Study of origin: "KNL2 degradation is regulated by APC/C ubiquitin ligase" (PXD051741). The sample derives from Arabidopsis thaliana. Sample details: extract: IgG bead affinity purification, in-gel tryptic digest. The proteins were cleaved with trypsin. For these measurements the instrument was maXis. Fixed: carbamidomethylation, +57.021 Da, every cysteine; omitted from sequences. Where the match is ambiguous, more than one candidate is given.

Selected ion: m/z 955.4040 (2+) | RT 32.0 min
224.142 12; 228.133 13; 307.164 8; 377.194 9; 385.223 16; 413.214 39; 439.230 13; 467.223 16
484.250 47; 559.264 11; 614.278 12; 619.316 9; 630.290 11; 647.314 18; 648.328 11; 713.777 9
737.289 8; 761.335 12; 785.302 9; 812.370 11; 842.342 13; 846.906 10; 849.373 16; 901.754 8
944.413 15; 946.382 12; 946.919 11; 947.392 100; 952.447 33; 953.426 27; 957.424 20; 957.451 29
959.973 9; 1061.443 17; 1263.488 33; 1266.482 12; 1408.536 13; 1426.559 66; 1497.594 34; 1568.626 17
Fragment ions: 228.133 = b2, 377.194 = y3, 413.214 = b4, 467.223 = b5-NH3, 484.250 = b5, 619.316 = a6, 630.290 = b6-NH3, 647.314 = b6, 713.777 = y12²⁺, 849.373 = b8, 946.382 = prec-H2O²⁺, 947.392 = y8, 1061.443 = y9, 1263.488 = y11, 1408.536 = y12-H2O, 1426.559 = y12, 1497.594 = y13, 1568.626 = y14
What it could be: {"NINAAYN[Deamidated]SNPNDEDAMR": "high, 85%", "NINAAYNSN[Deamidated]PNDEDAMR": "very low, 10%"}
Too few site-determining ions to place the modification firmly.
Modified residues: deamidation on N7
Calculated monoisotopic mass: 1908.7908 Da
Bonds covered: 8 of 16
Precursor neutral mass: 1908.793 Da
Order taken from the database: N1-I2, N7-S8, P10-D14, A15-R17